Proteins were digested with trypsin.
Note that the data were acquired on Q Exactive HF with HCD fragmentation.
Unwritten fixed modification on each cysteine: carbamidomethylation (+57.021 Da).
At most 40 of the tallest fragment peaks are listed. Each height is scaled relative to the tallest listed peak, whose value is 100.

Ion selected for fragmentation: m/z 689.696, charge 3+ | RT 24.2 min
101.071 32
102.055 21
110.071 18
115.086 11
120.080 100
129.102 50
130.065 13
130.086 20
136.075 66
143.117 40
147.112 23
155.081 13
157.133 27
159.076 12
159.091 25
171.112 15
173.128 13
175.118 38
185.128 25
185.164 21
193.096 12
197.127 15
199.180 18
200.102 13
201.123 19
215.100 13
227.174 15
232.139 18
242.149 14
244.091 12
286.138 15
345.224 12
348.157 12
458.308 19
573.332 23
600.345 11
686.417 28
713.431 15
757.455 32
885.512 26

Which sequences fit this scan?
ISM[Oxidation]LYEGTTGIQALDLLGR
Estimated confidence: almost certain

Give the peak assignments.
* 101.071 = immonium Q
* 102.055 = immonium E
* 136.075 = immonium Y
* 173.128 = a2
* 175.118 = y1
* 201.123 = b2
* 232.139 = y2
* 345.224 = y3
* 348.157 = b3
* 458.308 = y4
* 573.332 = y5
* 686.417 = y6
* 757.455 = y7
* 885.512 = y8

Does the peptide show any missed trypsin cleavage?
No.

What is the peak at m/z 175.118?
The ion y1 gives the peak at m/z 175.118; it corresponds to the last residue (R), charge 1+.

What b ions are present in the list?
b2 and b3.